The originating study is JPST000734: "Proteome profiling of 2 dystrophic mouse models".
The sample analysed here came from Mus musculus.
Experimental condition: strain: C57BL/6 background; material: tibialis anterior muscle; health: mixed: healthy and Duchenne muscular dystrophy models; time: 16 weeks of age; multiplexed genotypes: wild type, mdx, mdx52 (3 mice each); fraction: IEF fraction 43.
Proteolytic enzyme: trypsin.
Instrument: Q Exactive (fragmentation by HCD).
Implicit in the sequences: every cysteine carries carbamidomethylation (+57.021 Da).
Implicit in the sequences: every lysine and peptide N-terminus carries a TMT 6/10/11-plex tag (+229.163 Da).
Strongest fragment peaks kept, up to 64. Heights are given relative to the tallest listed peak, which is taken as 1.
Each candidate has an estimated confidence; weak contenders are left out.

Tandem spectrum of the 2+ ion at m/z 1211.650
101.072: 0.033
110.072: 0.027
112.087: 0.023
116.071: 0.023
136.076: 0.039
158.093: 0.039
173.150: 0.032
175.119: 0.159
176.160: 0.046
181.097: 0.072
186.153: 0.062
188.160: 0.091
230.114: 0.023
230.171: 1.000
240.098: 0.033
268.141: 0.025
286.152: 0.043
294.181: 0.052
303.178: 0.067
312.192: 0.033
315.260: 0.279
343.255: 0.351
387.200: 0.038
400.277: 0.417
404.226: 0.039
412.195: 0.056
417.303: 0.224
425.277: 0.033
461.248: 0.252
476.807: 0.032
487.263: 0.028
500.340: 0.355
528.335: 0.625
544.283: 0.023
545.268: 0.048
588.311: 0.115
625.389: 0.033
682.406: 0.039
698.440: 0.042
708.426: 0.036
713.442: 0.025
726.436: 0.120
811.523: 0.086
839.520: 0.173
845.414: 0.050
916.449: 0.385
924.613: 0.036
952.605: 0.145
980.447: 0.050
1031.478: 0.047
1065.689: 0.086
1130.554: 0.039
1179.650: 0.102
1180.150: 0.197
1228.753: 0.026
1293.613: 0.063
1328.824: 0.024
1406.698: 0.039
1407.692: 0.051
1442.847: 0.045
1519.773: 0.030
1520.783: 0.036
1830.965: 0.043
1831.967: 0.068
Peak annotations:
ion	m/z
y1 +R	175.119
y2 +Q	303.178
y3 +T	404.226
y9	980.447
b1 +I	343.255
b2 +G	400.277
b3 +Q	528.335
b4 +P	625.389
b5 +T	726.436
b6 +L	839.520
b7 +L	952.605
b8 +L	1065.689
b9 +Y	1228.753
b11 +VD	1442.847
y1-17	158.093
y2-17	286.152
y3-17	387.200
y4-64	487.263
y5-64	588.311
y8-64	845.414
y9-64	916.449
y10-64	1031.478
y12-64	1293.613
y13-64	1406.698
y14-64	1519.773
y17-64	1830.965
b5-18	708.426
a1	315.260
a3	500.340
a5	698.440
a6	811.523
a7	924.613
parent-64^2	1179.650
internal-TQ	230.114
internal-PTL-18	294.181
internal-PTL	312.192
internal-PTLL	425.277
immonium Q	101.072
immonium R-17	112.087
immonium Y	136.076
whole tag	230.171
parent-64^2 13C	1180.150
y13-64 13C	1407.692
y14-64 13C	1520.783
y17-64 13C	1831.967
Sequence: IGQPTLLLYVDAGAETM[Oxidation]TQR
Estimated probability: 99%
Other candidates: none in contention
Elemental formula: C103[13C]4H177N26[15N]O34S | Explained intensity: 83% | Backbone bonds with an ion: 13 of 19 | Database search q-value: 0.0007 | Species: Mus musculus | Observed mass: 2421.285 Da | Order not fixed by the main ion series: V10-D11, A12-M17